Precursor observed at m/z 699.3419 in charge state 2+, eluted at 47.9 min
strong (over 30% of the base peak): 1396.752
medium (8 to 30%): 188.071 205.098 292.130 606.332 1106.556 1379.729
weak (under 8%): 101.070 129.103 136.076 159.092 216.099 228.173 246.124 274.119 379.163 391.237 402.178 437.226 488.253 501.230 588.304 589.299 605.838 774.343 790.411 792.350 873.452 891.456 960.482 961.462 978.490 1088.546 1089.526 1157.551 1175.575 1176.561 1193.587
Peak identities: 205.10 -> y1 +W, 292.13 -> y2 +S, 792.35 -> y7, 228.17 -> b2 +KV, 391.24 -> b3 +Y, 606.33 -> b5 +NT, 790.41 -> b7 +PS, 891.46 -> b8 +T, 978.49 -> b9 +S, 1106.56 -> b10 +Q, 1193.59 -> b11 +S, 274.12 -> y2-H2O, 402.18 -> y3-H2O, 774.34 -> y7-H2O, 488.25 -> b4-NH3, 588.30 -> b5-H2O, 589.30 -> b5-NH3, 873.45 -> b8-H2O, 437.23 -> b8-H2O(2+), 960.48 -> b9-H2O, 961.46 -> b9-NH3, 1088.55 -> b10-H2O, 1089.53 -> b10-NH3, 1175.58 -> b11-H2O, 1176.56 -> b11-NH3, 216.10 -> internal-NT, 379.16 -> internal-YNT, 501.23 -> internal-PSTSQ, 101.07 -> imm. Q, 136.08 -> imm. Y, 159.09 -> imm. W
Top hit: KVYNTPSTSQSW, high, 99%
Elemental formula: C62H92N16O21; Calculated mass: 1396.6623 Da; Taxon: Homo sapiens; Stretches of unproven order: K1-V2, N4-T5, P6-S7

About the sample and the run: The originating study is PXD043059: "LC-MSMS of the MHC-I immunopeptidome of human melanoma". Sample from Homo sapiens. Sample details: extract: MHC class I immunoprecipitated peptides. Enzyme field: none; sample not digested. The instrument in this experiment was orbitrap.